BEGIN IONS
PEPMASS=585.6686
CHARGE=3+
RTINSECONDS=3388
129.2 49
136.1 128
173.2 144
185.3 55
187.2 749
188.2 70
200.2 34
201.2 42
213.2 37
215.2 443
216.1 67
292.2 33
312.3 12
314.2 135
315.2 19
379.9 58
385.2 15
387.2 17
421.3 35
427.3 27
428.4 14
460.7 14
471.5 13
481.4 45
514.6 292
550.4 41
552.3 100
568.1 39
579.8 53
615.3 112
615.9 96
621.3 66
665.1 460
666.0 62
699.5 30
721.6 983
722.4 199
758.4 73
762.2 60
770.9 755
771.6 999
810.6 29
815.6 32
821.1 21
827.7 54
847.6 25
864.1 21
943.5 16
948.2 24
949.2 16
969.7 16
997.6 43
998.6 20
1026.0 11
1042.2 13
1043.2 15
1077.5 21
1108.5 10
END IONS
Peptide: TLVLVSRLDHAEVFR
Posterior probability: 99%
Modified residues: none
Molecular formula: C79H131N23O22
Precursor mass error: +0.0 ppm
Intensity explained: 65%
Backbone bonds with an ion: 9 of 14
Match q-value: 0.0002
From protein: Myotubularin-related protein 5 (Sbf1, Q6ZPE2)
Measured neutral mass: 1753.984 Da
Order taken from the database: S6-D9, V13-R15
Peak identities:
187.2  a2
215.2  b2
314.2  b3
379.9  y6++
421.3  y3
427.3  b4
481.4  y12+++
514.6  y13+++
550.4  y4
552.3  y14+++
568.1  b10++
579.8  prec-H2O+++
615.3  y10++
621.3  y5
665.1  y11++
721.6  y12++
758.4  y6
770.9  y13++
827.7  y14++
997.6  b9
998.6  b9 13C

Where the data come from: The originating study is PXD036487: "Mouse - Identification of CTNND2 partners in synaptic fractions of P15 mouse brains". The material is from Mus musculus. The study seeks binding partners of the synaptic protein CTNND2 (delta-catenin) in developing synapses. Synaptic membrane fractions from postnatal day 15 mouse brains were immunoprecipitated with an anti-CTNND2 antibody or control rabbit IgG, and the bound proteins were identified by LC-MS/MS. Brain subcellular fractionation gave CHAPS-solubilised synaptic membranes; co-IP used anti-CTNND2 or IgG cross-linked to protein G magnetic beads; on-bead trypsin/LysC digestion; C18 StageTip desalting; LC-MS/MS on an Orbitrap Fusion. Conditions of this sample: strain: Swiss; material: brain synaptic membrane fraction; time: postnatal day 15. enzyme=trypsin. The instrument was Orbitrap Fusion, and the fragmentation method was HCD. MS2 resolution: low (0.5 m/z tolerance).